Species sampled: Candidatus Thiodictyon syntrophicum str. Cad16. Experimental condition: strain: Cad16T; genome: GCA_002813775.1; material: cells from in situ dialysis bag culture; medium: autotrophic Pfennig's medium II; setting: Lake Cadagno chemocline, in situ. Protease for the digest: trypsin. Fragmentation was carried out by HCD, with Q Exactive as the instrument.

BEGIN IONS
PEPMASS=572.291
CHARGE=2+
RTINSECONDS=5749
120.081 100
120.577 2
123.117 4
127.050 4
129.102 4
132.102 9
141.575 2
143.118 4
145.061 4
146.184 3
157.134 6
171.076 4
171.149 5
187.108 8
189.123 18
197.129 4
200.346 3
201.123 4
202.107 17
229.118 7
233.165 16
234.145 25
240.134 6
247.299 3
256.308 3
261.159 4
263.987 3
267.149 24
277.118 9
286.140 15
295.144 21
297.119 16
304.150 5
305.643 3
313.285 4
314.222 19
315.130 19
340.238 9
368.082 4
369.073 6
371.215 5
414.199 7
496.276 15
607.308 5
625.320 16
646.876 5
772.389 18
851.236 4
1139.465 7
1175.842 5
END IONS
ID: (-17.03)-QLFFEYVSK (prob. 99%)
Modifications: cyclisation to pyroglutamate on the N-terminus
Cleavages seen: 4 of 8
Organism: Candidatus Thiodictyon
Interpreted peaks: {"imm. F": 120.081, "y1-H2O": 129.102, "a2": 197.129, "y2": 234.145, "y4": 496.276, "y5-H2O": 607.308, "y5": 625.320, "y6": 772.389}